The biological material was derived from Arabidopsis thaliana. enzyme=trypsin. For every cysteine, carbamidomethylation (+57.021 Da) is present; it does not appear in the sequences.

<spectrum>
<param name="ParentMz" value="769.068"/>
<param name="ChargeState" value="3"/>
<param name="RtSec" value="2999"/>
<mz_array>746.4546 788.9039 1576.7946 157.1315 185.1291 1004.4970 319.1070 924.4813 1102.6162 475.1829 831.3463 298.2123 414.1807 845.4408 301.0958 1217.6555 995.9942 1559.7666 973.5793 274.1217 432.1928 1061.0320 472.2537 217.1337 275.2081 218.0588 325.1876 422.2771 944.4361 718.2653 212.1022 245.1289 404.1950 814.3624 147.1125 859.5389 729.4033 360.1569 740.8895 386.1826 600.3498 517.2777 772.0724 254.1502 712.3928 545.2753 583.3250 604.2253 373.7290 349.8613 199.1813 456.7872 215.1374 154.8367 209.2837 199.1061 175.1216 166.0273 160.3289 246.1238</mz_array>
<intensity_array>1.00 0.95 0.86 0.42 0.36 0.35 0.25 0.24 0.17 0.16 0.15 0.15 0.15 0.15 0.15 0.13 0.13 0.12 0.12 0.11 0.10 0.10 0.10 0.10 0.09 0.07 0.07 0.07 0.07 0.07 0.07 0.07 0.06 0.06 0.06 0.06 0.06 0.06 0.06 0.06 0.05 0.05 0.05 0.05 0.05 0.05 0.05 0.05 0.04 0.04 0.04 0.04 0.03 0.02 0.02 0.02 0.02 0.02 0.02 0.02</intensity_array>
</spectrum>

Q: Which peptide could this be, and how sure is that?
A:
1. ALLCGTLPFDDENIPNLFKK (high, 99%)

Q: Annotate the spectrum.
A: 746.4546 [y6]; 788.9039 [y13²⁺]; 1576.7946 [y13]; 157.1315 [a2]; 185.1291 [b2]; 1004.4970 [y17²⁺]; 319.1070 [internal-CGT]; 924.4813 [y16²⁺]; 1102.6162 [y9]; 475.1829 [internal-PFDD]; 298.2123 [b3]; 845.4408 [y14²⁺]; 301.0958 [internal-CGT-H2O]; 1217.6555 [y10]; 995.9942 [y17-NH3²⁺]; 1559.7666 [b14]; 973.5793 [y8]; 274.1217 [internal-LC]; 432.1928 [internal-LCGT]; 1061.0320 [y18²⁺]; 472.2537 [internal-PNLF]; 217.1337 [internal-PF-CO]; 275.2081 [y2]; 218.0588 [internal-CG]; 325.1876 [internal-NIP]; 422.2771 [y3]; 718.2653 [internal-PFDDEN]; 212.1022 [internal-PN]; 245.1289 [internal-PF]; 147.1125 [y1]; 859.5389 [y7]; 729.4033 [b7]; 360.1569 [internal-PFD]; 600.3498 [internal-PNLFK]; 604.2253 [internal-PFDDE]; 373.7290 [y6²⁺]; 215.1374 [internal-TL]

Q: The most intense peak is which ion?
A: Identity of m/z 746.4546: y6 - the last 6 residues (PNLFKK), charge 1+.